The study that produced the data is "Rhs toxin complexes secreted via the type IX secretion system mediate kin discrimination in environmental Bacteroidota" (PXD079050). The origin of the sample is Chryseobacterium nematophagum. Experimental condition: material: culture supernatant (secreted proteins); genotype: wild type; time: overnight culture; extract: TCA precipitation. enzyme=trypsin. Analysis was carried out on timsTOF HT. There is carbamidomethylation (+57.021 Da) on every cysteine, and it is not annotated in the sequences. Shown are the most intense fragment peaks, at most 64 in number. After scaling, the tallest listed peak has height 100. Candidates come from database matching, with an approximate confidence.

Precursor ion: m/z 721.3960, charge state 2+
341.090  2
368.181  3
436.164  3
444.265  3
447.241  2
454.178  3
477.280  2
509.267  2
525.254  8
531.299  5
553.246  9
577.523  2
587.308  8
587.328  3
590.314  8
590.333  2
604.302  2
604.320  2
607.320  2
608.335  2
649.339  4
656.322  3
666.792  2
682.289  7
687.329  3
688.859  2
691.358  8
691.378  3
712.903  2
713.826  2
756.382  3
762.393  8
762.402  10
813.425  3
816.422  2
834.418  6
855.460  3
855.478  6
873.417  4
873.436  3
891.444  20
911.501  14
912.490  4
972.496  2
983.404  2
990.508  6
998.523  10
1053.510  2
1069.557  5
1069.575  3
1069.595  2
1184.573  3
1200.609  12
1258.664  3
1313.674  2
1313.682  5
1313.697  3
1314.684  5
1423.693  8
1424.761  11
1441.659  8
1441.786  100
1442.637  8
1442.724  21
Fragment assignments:
mz,ion
444.265,b(4)
447.241,y(9)-H2O(2+)
531.299,b(5)
587.308,y(6)
604.302,b(12)-NH3(2+)
855.478,b(8)
911.501,y(9)
998.523,y(10)
1069.557,y(11)
1200.609,y(12)
1313.682,y(13)
1314.684,y(13)+i
1441.786,precursor
Proposed sequence: KIMASPLNPANSAK (confidence 0.90)
Elemental formula: C62H108N18O19S
Monoisotopic mass: 1440.7759 Da
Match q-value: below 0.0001
Order taken from the database: P6-N8, P9-K14